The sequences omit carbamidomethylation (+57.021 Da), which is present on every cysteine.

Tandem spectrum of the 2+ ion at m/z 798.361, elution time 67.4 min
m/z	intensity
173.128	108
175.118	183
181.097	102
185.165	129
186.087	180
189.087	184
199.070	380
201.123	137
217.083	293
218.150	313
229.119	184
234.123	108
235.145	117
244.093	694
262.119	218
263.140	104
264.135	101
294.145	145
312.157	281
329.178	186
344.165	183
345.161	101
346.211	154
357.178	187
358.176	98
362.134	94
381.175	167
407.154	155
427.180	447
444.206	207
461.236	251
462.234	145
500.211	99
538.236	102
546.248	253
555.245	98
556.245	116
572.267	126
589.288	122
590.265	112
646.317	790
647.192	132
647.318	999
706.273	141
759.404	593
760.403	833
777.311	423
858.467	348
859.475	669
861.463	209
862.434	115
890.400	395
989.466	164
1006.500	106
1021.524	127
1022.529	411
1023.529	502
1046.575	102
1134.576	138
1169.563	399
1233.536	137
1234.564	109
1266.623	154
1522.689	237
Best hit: NFTPM(ox)VIACPGCGR (90%)
PTMs: oxidation on M5
Molecular formula: C66H106N20O20S3
Monoisotopic mass: 1594.7054 Da
Explained intensity: 13%
Bond coverage: 8 of 13
Protein match: 4-hydroxy-3-methylbut-2-en-1-yl diphosphate synthase (flavodoxin) (ispG, Q1LLJ1)
Location: 304-317
Measured neutral mass: 1594.707 Da
Order taken from the database: N1-F2, P4-M5, P10-G13
Marked peaks: 175.118 (y1), 234.123 (a2), 262.119 (b2), 546.248 (y5), 706.273 (y6), 777.311 (y7), 890.400 (y8), 989.466 (y9), 1233.536 (y11)
Probably mixed in: ESLDQYVIGQDQAK (2+, m/z 797.39): 217.083 (b2), 218.150 (y2), 346.211 (y3), 461.236 (y4), 646.317 (y6), 759.404 (y7), 858.467 (y8), 1021.524 (y9)

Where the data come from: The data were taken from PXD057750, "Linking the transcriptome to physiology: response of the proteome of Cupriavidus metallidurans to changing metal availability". Sample species: Cupriavidus metallidurans CH34. Conditions of this sample: medium: Tris-buffered mineral salt medium with sodium gluconate. Digestion was done with trypsin. Setup: Orbitrap Exploris 480, HCD.